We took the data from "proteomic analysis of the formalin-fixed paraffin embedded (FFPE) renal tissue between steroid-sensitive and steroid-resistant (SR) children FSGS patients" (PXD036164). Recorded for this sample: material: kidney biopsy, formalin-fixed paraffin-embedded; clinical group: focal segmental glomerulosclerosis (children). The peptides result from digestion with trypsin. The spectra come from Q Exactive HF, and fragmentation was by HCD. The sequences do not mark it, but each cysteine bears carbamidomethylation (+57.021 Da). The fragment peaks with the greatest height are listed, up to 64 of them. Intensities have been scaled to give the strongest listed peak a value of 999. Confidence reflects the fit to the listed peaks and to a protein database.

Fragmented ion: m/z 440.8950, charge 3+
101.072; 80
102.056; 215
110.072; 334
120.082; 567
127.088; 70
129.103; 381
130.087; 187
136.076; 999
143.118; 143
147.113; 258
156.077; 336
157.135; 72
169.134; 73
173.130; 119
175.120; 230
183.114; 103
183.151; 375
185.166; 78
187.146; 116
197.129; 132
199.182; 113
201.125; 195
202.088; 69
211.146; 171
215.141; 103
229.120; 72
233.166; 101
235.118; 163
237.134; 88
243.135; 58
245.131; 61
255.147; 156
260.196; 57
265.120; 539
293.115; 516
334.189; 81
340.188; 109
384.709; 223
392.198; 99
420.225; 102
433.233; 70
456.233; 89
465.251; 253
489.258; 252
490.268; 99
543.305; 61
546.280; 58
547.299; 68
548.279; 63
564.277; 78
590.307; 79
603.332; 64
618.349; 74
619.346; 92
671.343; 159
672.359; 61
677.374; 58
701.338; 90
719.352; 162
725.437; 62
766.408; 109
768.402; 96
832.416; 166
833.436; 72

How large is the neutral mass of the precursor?
1319.663 Da, i.e. (m/z − 1.00728) × 3.

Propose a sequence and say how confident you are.
YEVPLETPHVH - very strong, 99%

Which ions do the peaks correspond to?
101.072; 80 [?]
102.056; 215 [imm(E)]
110.072; 334 [imm(H)]
120.082; 567 [?]
127.088; 70 [?]
129.103; 381 [?]
130.087; 187 [?]
136.076; 999 [imm(Y)]
143.118; 143 [?]
147.113; 258 [?]
156.077; 336 [y1]
157.135; 72 [?]
169.134; 73 [?]
173.130; 119 [?]
175.120; 230 [?]
183.114; 103 [?]
183.151; 375 [?]
185.166; 78 [?]
187.146; 116 [?]
197.129; 132 [?]
199.182; 113 [?]
201.125; 195 [?]
202.088; 69 [?]
211.146; 171 [?]
215.141; 103 [?]
229.120; 72 [?]
233.166; 101 [?]
235.118; 163 [?]
237.134; 88 [y2-H2O]
243.135; 58 [?]
245.131; 61 [y4++]
255.147; 156 [y2]
260.196; 57 [?]
265.120; 539 [a2]
293.115; 516 [b2]
334.189; 81 [internal PHV]
340.188; 109 [internal PLE]
384.709; 223 [?]
392.198; 99 [y3]
420.225; 102 [?]
433.233; 70 [?]
456.233; 89 [y8-H2O++]
465.251; 253 [y8++]
489.258; 252 [y4]
490.268; 99 [?]
543.305; 61 [?]
546.280; 58 [?]
547.299; 68 [?]
548.279; 63 [?]
564.277; 78 [?]
590.307; 79 [y5]
603.332; 64 [?]
618.349; 74 [?]
619.346; 92 [?]
671.343; 159 [?]
672.359; 61 [?]
677.374; 58 [?]
701.338; 90 [y6-H2O]
719.352; 162 [y6]
725.437; 62 [?]
766.408; 109 [?]
768.402; 96 [?]
832.416; 166 [b7]
833.436; 72 [?]

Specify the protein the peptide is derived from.
Lysosomal alpha-glucosidase (GAA, P10253), residues 191 to 201.

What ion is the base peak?
The peak at m/z 136.076 comes from imm(Y), that is, the immonium ion of tyrosine.

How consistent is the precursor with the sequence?
Theoretical m/z = 440.8909, thus error = +9.2 ppm.